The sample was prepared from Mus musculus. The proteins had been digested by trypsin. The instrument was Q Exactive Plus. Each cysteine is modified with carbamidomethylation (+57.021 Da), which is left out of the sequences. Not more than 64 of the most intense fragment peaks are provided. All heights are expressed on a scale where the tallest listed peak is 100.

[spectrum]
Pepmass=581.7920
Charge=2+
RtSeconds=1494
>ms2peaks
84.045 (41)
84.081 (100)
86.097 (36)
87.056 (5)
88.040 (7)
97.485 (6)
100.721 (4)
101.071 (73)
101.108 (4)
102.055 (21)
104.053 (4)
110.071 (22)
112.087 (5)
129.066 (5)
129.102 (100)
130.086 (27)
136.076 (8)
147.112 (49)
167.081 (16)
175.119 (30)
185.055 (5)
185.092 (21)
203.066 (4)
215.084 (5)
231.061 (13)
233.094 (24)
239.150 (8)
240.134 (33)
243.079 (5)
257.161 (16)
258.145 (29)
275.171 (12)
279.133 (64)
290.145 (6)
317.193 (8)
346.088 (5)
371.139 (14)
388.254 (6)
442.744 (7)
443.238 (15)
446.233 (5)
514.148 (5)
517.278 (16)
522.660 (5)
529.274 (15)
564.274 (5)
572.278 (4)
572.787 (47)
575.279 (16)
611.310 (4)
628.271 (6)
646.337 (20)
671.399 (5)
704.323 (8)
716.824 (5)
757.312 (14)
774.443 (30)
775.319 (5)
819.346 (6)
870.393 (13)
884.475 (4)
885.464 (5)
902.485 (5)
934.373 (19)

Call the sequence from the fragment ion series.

The precursor m/z of 581.7920 at charge 2+ translates to a neutral mass of 1161.569 Da.

y ladder as read from the C-terminus, with water plus a proton (19.018) as the base:
y1 147.112: +128.094 = K
y2 275.171: +128.059 = Q
y3 388.254: +113.083 = L/I
y5 646.337: +258.083 = possibly E + E
y6 774.443: +128.106 = K
y7 902.485: +128.042 = Q
How far from the last y ion to MH+? 260.09 = perhaps E + M (order unknown)

Together the steps give [260.09]QK[258.083]LQK, with each open stretch written as its mass. Each L may be isoleucine.

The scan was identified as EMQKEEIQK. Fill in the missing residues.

260.09: EM, 260.083 by calculation
258.083: EE, 258.085 by calculation
Its calculated mass is 1161.570 Da, and the precursor gives 1161.569.

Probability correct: 0.99
Peaks accounted for: 84.045 is imm E-H2O; 84.081 is imm K-NH3; 86.097 is imm L/I; 101.071 is imm Q; 101.108 is imm K; 102.055 is a1+; 104.053 is imm M; 129.102 is y1-H2O+; 130.086 is y1-NH3+; 147.112 is y1+; 233.094 is a2+; 243.079 is b2-H2O+; 257.161 is y2-H2O+; 258.145 is y2-NH3+; 275.171 is y2+; 371.139 is b3-H2O+; 388.254 is y3+; 442.744 is y7-H2O++; 443.238 is y7-NH3++; 517.278 is y8++; 572.787 is prec-H2O++; 628.271 is b5-H2O+; 646.337 is y5+; 757.312 is b6-H2O+; 774.443 is y6+; 775.319 is b6+; 870.393 is b7-H2O+; 884.475 is y7-H2O+; 885.464 is y7-NH3+; 902.485 is y7+